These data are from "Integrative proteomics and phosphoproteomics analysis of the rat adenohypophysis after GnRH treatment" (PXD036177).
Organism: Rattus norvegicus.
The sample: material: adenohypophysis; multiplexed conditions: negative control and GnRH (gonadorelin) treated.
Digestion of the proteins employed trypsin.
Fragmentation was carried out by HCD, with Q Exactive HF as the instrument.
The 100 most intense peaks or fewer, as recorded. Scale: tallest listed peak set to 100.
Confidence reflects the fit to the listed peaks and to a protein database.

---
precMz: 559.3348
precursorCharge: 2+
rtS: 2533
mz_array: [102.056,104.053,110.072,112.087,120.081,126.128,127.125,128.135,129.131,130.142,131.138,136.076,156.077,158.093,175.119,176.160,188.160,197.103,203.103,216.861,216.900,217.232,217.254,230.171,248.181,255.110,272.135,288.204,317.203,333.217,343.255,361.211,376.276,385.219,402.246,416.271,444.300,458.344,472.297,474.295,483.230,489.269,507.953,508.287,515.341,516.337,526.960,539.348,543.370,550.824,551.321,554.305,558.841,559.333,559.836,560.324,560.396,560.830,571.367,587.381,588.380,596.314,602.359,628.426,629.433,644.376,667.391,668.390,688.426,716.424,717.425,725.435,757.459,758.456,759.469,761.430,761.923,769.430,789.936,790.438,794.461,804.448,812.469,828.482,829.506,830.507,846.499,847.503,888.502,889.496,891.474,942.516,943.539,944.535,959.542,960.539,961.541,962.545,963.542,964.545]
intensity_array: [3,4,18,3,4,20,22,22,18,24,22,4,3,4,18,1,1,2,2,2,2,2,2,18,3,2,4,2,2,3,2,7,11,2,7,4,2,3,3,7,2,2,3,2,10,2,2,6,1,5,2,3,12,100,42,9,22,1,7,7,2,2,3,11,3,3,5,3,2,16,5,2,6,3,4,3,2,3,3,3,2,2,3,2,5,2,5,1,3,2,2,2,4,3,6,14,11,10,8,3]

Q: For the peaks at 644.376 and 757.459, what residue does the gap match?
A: Difference 113.083, in line with leucine or isoleucine (L/I) (residue mass 113.084).

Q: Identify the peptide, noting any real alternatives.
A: [+229.1629]-MLLELNR
Confidence in the match: 0.99

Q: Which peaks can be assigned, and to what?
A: [(559.33, "precursor++"), (559.84, "precursor++ isotope"), (130.14, "tag reporter"), (131.14, "tag reporter"), (127.13, "tag reporter"), (128.14, "tag reporter"), (126.13, "tag reporter"), (129.13, "tag reporter"), (175.12, "y1"), (230.17, "tag ion"), (716.42, "b4"), (402.25, "y3"), (587.38, "b3"), (474.30, "b2"), (361.21, "b1"), (757.46, "y6"), (717.43, "b4 isotope"), (829.51, "b5"), (550.82, "precursor-NH3++"), (104.05, "M immonium"), (158.09, "y1-NH3"), (272.14, "y2-NH3"), (943.54, "b6"), (102.06, "E immonium"), (333.22, "a1"), (112.09, "R-NH3 immonium"), (644.38, "y5"), (758.46, "y6 isotope"), (944.54, "b6 isotope"), (551.32, "precursor-NH3++ isotope"), (385.22, "y3-NH3"), (688.43, "a4"), (588.38, "b3 isotope"), (830.51, "b5 isotope")]

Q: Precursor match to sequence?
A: theoretical_mz=559.3337; error=+2.0 ppm.

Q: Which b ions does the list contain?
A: b1, b2, b3, b4, b5 and b6.

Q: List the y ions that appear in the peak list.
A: y1, y3, y5 and y6.